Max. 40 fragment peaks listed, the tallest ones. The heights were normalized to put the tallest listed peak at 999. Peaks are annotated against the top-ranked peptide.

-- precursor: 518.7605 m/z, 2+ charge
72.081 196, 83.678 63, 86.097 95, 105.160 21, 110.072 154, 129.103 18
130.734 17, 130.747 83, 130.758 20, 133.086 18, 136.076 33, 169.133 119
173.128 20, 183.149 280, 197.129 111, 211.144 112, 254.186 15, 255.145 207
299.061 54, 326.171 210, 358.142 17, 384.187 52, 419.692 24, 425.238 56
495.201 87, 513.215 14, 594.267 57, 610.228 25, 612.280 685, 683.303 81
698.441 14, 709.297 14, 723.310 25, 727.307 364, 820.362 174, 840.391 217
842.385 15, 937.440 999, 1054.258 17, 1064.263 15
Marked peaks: [(255.15, "y2 +HV"), (384.19, "y3 +E"), (612.28, "y5 +PM"), (727.31, "y6 +D"), (840.39, "y7 +L"), (937.44, "y8 +P"), (197.13, "b2 +VP"), (425.24, "b4 +LD"), (594.27, "y5-H2O"), (709.30, "y6-H2O"), (169.13, "a2"), (183.15, "int PL-CO"), (211.14, "int PL"), (326.17, "int PLD"), (358.14, "int PME"), (495.20, "int PMEH"), (683.30, "int PLDPME"), (72.08, "imm. V"), (86.10, "imm. L/I"), (110.07, "imm. H")]
Possible peptides: {"VPLDPMEHV": 0.99}
Precursor error: +0.5 ppm
Explained intensity: 86%
Cleavages seen: 6 of 8
Source protein: Pumilio homolog 1 (PUM1, Q14671)
Residues: 345-353
Taxon: Homo sapiens
Observed mass: 1035.506 Da

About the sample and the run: The sample originates from Homo sapiens. Conditions of this sample: material: leukemic blasts; clinical group: acute myeloid leukemia; extract: MHC class I peptides. No protease digestion was performed before the peptides were measured. Mass spectrometer: Q Exactive HF.